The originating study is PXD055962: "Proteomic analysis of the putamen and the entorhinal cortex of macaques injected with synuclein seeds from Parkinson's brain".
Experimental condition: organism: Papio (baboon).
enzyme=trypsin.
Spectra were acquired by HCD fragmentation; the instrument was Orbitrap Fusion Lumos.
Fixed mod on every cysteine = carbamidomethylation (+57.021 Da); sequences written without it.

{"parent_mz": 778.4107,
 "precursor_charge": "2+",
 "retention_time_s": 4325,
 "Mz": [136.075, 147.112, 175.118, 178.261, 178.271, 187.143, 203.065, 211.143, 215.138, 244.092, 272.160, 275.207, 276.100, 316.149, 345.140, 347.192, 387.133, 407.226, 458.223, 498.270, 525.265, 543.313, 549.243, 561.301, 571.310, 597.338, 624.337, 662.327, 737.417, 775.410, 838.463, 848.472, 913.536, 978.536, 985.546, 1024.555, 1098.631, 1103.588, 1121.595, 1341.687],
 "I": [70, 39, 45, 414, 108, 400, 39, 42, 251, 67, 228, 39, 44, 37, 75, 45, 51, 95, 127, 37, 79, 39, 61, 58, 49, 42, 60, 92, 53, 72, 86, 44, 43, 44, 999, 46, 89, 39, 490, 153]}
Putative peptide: TIGYPWTLVYGTGK, 99%
Modified residues: none
Calculated monoisotopic mass: 1554.8082 Da
Error: -0.9 ppm
Intensity explained: 43%
Measured neutral mass: 1554.807 Da
Residues whose order the peaks leave open: T1-I2, P5-W6, Y10-G13
Peak assignments:
136.075 → imm Y
147.112 → y1
187.143 → a2
215.138 → b2
272.160 → b3
498.270 → internal PWTL
525.265 → y5
561.301 → y10²⁺
597.338 → internal PWTLV
624.337 → y6
737.417 → y7
838.463 → y8
1103.588 → y10-H2O
1121.595 → y10
1341.687 → y12
Probably co-isolated: LTDQLPLIIVCDR/2 at m/z 778.43, with y1 175.118, b4 458.223, y4 549.243, b5 571.310, y5 662.327, y6 775.410, y8 985.546, y9 1098.631